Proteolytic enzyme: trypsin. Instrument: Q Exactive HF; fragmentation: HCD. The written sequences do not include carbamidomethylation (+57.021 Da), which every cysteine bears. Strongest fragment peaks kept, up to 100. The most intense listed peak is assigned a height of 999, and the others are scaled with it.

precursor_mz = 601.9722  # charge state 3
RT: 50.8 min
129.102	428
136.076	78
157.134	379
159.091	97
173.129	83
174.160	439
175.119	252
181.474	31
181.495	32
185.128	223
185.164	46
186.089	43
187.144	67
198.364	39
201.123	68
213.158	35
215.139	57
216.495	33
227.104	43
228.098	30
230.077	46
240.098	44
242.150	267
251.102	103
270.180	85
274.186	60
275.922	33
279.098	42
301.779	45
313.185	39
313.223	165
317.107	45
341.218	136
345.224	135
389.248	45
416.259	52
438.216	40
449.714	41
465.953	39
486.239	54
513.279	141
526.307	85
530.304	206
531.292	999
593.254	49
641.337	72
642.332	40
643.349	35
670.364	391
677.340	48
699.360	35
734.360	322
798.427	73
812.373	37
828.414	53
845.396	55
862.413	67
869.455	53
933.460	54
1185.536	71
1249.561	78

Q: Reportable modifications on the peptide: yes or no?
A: Yes, it has oxidation on M14.

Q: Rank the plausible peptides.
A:
* AIGVLTSGGDAQGM(+15.99)NAAVR, probability 0.99

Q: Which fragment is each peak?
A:
175.12 y1 +R
274.19 y2 +V
345.22 y3 +A
416.26 y4 +A
530.30 y5 +N
677.34 y6 +M(+15.99)
734.36 y7 +G
862.41 y8 +Q
933.46 y9 +A
1249.56 y13
185.13 b2 +AI
242.15 b3 +G
341.22 b4 +V
513.28 y5-NH3
670.36 y7-CH4SO
845.40 y8-NH3
869.46 y9-CH4SO
157.13 a2
313.22 a4
230.08 int GGD
270.18 int IGV
317.11 int SGGD

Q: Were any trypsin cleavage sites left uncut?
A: None.